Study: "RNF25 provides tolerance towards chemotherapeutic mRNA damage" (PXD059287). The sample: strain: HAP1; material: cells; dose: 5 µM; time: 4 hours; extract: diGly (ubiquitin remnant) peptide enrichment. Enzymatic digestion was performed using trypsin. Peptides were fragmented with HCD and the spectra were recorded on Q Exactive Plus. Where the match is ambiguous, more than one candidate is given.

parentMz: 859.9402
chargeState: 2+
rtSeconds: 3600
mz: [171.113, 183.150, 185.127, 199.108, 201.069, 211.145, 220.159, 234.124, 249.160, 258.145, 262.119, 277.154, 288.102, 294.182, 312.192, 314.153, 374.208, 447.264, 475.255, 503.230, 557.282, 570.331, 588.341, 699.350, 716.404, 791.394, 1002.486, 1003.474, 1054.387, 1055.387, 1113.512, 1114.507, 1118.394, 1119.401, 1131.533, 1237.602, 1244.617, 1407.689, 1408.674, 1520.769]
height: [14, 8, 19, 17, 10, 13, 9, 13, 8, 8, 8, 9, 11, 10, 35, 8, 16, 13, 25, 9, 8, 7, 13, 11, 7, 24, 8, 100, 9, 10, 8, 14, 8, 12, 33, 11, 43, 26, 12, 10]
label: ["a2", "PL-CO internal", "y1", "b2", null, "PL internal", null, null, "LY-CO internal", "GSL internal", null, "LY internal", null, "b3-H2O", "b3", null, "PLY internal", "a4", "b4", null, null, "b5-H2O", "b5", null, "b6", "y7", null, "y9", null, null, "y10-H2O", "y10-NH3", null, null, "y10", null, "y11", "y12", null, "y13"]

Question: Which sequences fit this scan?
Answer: TPLYLQPDAYGSLDR[Label:13C(6)15N(4)]
Match confidence: 99%

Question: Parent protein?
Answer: RelA-associated inhibitor (PPP1R13L, Q8WUF5), residues 123 to 137.

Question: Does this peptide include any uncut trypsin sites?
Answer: Missed cleavages: none.

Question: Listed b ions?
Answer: b2, b3, b4, b5 and b6.

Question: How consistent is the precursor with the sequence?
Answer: Calculation gives m/z 859.9348, hence an error of +6.3 ppm.